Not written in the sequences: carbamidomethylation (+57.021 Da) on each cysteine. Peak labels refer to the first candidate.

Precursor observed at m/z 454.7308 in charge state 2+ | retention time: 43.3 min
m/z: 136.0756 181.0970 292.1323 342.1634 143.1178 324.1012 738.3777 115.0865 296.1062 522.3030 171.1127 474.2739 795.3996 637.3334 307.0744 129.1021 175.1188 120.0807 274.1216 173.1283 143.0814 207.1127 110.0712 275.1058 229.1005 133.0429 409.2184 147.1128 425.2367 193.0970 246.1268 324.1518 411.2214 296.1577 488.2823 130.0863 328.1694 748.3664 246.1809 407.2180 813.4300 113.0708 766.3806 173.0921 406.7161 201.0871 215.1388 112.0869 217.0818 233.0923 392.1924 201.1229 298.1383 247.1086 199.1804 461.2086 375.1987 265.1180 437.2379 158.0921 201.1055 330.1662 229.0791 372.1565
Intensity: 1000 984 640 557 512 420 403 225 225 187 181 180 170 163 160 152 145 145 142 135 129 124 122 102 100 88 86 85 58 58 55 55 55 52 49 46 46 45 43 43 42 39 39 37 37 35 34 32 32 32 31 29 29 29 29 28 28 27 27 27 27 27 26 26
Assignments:
ion	m/z
y1 +K	147.1128
y2 +V	246.1809
y4 +PM	474.2739
y5 +Y	637.3334
y6 +E	766.3806
b2 +AA	143.0814
y1-18	129.1021
y1-17	130.0863
y6-18	748.3664
a2	115.0865
internal-PMV	328.1694
imm Y	136.0756
ID: AAEYPMVK
Confidence: moderate, 80%
Precursor neutral mass: 907.447 Da

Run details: Taxonomy: Bos taurus. Conditions of this sample: material: rod outer segment membranes. Cleavage enzyme: trypsin. Instrument: Orbitrap Exploris 480 (fragmentation by HCD).